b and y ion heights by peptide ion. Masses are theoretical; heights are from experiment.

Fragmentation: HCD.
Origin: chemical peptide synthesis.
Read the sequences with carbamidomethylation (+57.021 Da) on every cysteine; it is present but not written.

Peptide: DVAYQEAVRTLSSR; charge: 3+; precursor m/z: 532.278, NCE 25
BEGIN PEAKS
215.103   1600 b2
286.140   600 b3
445.264   200 y8^2+
509.786   600 y9^2+
573.815   1700 y10^2+
655.347   2900 y11^2+
690.865   10000 y12^2+
END PEAKS

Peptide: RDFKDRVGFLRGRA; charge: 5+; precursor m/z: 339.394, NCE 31
BEGIN PEAKS
230.143   200 y4^2+
246.156   200 y2
272.135   10000 b2
303.178   200 y3
331.666   300 b5^2+
344.546   4600 y9^3+
382.888   4399 y10^3+
388.730   1200 y7^2+
419.204   900 b3
425.586   2600 y11^3+
438.264   1000 y8^2+
459.279   700 y4
516.315   800 y9^2+
547.299   200 b4
573.828   900 y10^2+
776.453   100 y7
END PEAKS

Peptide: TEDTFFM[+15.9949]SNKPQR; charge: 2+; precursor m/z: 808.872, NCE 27
BEGIN PEAKS
175.119   1600 y1
231.098   2000 b2
346.124   2000 b3
400.230   10000 y3
447.172   2300 b4
512.256   1100 y8^2+
528.325   1600 y4
585.790   1700 y9^2+
594.241   1400 b5
636.314   6499 y10^2+
642.368   1200 y5
693.827   6602 y11^2+
729.400   3501 y6
741.309   800 b6
758.348   900 y12^2+
876.436   3601 y7
888.344   800 b7
1023.504   5200 y8
1170.572   2000 y9
1217.514   800 b10
1271.620   800 y10
1386.647   1500 y11
1442.626   600 b12
END PEAKS

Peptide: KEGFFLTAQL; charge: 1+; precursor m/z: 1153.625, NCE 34
BEGIN PEAKS
258.145   2900 b2
260.160   2000 y2
315.166   1500 b3
331.198   1000 y3
432.245   800 y4
462.235   3501 b4
609.303   6699 b5
722.387   10000 b6
823.435   5298 b7
894.472   6201 b8
1022.531   3501 b9
END PEAKS

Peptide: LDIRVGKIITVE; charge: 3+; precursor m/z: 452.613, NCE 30
BEGIN PEAKS
148.060   10000 y1
229.118   1801 b2
247.129   1600 y2
348.177   300 y3
391.748   600 b7^2+
448.290   1100 b8^2+
498.303   700 b4
504.832   500 b9^2+
555.356   1100 b10^2+
564.361   2400 y10^2+
597.372   400 b5
621.874   3601 y11^2+
654.393   400 b6
782.488   1400 b7
895.572   1801 b8
END PEAKS

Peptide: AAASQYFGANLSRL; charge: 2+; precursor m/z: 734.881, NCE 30
BEGIN PEAKS
143.081   2600 b2
214.119   2000 b3
288.203   500 y2
301.151   1100 b4
375.235   1801 y3
429.209   800 b5
488.319   700 y4
592.273   700 b6
602.362   2100 y5
673.399   1500 y6
730.421   8599 y7
739.341   200 b7
877.489   10000 y8
1040.552   7402 y9
1168.611   2300 y10
1255.643   2000 y11
1326.680   700 y12
END PEAKS

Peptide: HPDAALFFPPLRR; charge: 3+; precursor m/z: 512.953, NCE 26
BEGIN PEAKS
235.119   1000 b2
319.708   1000 y5^2+
393.243   200 y6^2+
466.777   200 y7^2+
523.319   200 y8^2+
541.357   400 y4
558.837   200 y9^2+
594.356   1700 y10^2+
605.304   300 b6
638.410   700 y5
651.870   2300 y11^2+
681.870   100 b12^2+
700.396   10000 y12^2+
752.373   600 b7
899.441   300 b8
END PEAKS

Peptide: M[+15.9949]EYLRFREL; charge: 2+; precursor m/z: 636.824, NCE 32
BEGIN PEAKS
132.102   938 y1
277.085   2188 b2
417.246   1562 y3
440.149   2188 b3
498.785   10000 y7^2+
506.755   1875 b7^2+
563.306   2500 y8^2+
564.314   4062 y4
571.277   1875 b8^2+
709.334   938 b5
END PEAKS

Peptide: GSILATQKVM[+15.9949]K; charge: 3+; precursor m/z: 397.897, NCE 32
BEGIN PEAKS
145.061   4600 b2
147.113   3999 y1
258.145   1100 b3
294.148   4700 y2
325.189   800 y5^2+
375.713   7700 y6^2+
393.217   5098 y3
411.231   10000 y7^2+
467.773   7500 y8^2+
521.312   5801 y4
524.315   800 y9^2+
649.370   3601 y5
750.418   8799 y6
821.455   6699 y7
934.539   1100 y8
END PEAKS

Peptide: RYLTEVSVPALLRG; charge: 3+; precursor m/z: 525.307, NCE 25
BEGIN PEAKS
313.703   7202 y6^2+
345.224   200 y3
363.237   300 y7^2+
381.711   300 b6^2+
425.227   800 b7^2+
458.309   400 y4
529.346   600 y5
626.398   10000 y6
663.346   1500 b5
725.467   200 y7
762.414   600 b6
812.499   500 y8
849.446   1801 b7
948.515   2600 b8
END PEAKS

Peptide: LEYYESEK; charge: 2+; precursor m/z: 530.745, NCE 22
BEGIN PEAKS
147.113   200 y1
243.134   10000 b2
363.187   400 y3
406.197   700 b3
409.682   700 y6^2+
474.203   100 y7^2+
492.230   500 y4
655.293   1500 y5
818.357   8198 y6
947.399   1300 y7
END PEAKS

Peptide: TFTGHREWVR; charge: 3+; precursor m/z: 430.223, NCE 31
BEGIN PEAKS
175.119   1600 y1
249.123   600 b2
274.187   100 y2
373.209   300 y5^2+
441.738   400 y6^2+
460.267   400 y3
470.249   1899 y7^2+
520.773   10000 y8^2+
589.309   400 y4
594.307   2300 y9^2+
END PEAKS

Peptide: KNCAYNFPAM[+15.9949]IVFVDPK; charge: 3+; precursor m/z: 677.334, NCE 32
BEGIN PEAKS
147.113   1400 y1
244.166   10000 y2
359.193   1000 y3
449.697   900 b7^2+
458.261   300 y4
474.213   900 b4
498.224   300 b8^2+
533.742   300 b9^2+
566.807   2000 y10^2+
605.329   2300 y5
607.260   600 b10^2+
637.276   800 b5
640.341   200 y11^2+
704.398   3101 y6
751.319   3301 b6
817.482   2300 y7
898.388   3201 b7
964.517   1400 y8
1035.554   900 y9
1132.607   1200 y10
1213.513   700 b10
END PEAKS

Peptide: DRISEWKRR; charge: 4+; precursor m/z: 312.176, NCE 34
BEGIN PEAKS
166.114   294 y2^2+
175.119   5000 y1
215.803   294 y4^3+
230.161   2206 y3^2+
236.629   294 b4^2+
272.135   10000 b2
323.201   7207 y4^2+
331.220   294 y2
377.556   441 y8^3+
385.219   1765 b3
387.722   3381 y5^2+
431.238   5439 y6^2+
459.315   441 y3
472.251   735 b4
487.780   147 y7^2+
601.294   147 b5
END PEAKS